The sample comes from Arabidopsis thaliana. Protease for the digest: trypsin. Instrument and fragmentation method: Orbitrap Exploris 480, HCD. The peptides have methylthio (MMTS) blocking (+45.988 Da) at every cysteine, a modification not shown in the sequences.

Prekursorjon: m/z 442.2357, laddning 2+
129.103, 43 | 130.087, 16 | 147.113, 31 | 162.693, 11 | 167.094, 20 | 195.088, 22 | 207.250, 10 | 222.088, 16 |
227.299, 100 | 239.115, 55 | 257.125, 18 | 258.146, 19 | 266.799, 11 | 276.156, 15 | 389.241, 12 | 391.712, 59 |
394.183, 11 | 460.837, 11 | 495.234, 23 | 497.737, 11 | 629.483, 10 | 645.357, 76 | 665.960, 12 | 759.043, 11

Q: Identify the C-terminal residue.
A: The residue is lysine (K).

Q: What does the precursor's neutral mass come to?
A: 882.457 Da, calculated as (m/z − 1.00728) × 2.

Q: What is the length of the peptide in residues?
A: Peptide length = 8 residues.

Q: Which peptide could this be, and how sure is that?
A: THGAQIEK (confidence 99%)

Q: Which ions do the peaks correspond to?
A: 147.113 y1, 276.156 y2, 389.241 y3, 645.357 y6, 391.712 y7++, 239.115 b2, 495.234 b5, 129.103 y1-H2O, 130.087 y1-NH3, 258.146 y2-H2O, 167.094 int(HG-CO), 195.088 int(HG), 257.125 int(GAQ), 394.183 int(HGAQ)